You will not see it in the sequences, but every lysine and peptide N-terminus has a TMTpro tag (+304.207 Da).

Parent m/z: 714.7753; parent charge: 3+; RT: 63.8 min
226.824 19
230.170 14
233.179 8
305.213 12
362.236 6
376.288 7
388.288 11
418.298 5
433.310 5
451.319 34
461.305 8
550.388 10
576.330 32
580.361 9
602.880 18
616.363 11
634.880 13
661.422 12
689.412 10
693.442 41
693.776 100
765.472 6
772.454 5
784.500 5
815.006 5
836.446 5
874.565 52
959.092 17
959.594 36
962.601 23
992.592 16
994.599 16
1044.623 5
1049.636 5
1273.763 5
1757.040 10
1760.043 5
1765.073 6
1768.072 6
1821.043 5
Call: GVDIM(ox)KPGGLVK
Confidence: 0.99
Mods: oxidation on M5
Molecular formula: C78[13C]21H171N17[15N]6O25S
Error: -1.1 ppm
Explained intensity: 56%
Backbone bonds with an ion: 8 of 11
Peaks accounted for:
305.213  cleaved tag
362.236  b(1)
433.310  a(2)
451.319  y(1)
461.305  b(2)
550.388  y(2)
576.330  b(3)
634.880  b(6) 2+
661.422  a(4)
689.412  b(4)
693.442  precursor-CH4SO 3+
693.776  precursor-CH4SO 3+ isotope
772.454  b(5)-CH4SO
836.446  b(5)
874.565  y(6)

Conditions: The digestion used trypsin. Instrument | Orbitrap Fusion Lumos.